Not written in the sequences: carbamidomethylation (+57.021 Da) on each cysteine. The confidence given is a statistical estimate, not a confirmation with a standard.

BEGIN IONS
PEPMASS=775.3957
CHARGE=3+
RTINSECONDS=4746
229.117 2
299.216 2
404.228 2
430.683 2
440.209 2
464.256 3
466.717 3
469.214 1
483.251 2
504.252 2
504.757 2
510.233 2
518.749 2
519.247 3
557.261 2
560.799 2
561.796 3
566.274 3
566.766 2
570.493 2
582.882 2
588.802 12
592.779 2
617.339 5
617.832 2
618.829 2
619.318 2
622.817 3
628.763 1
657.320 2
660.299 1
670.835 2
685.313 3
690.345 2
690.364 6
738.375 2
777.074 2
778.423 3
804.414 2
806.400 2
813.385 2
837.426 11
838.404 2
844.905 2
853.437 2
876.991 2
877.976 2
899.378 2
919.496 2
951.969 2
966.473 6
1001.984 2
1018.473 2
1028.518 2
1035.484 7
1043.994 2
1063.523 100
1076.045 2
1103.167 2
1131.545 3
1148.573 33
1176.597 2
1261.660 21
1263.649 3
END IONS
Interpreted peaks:
1063.523: y9+
1148.573: b11+
1261.660: b12+
588.802: y10++
837.426: y7+
1035.484: b10+
690.364: y6+
966.473: y8+
685.313: b6+
566.274: b11-NH3++
622.817: b12-NH3++
1131.545: b11-NH3+
229.117: internal-DI
619.318: y5+
1018.473: b10-NH3+
404.228: y3+
951.969: b18-H2O++
876.991: y16++
657.320: a6+
853.437: b16++
440.209: b8++
1176.597: y10+
844.905: b16-NH3++
660.299: internal-PEFAQS
Proposed sequence: DNNDILHGGVLLPEFAQSWAK, confident
Chemical formula: C105H158N28O32
Calculated monoisotopic mass: 2323.1597 Da
Matched intensity: 73%
Bonds covered: 11 of 20
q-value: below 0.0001
Protein: Glucosylceramidase (SAMN05444388_101371, A0A1M5GEM5)
Location: 190-210
Neutral mass: 2323.165 Da

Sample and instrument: The sample was prepared from Flavobacterium johnsoniae. Sample details: medium: CYE medium. Protein cleavage by trypsin. Mass spectrometer used: timsTOF Pro.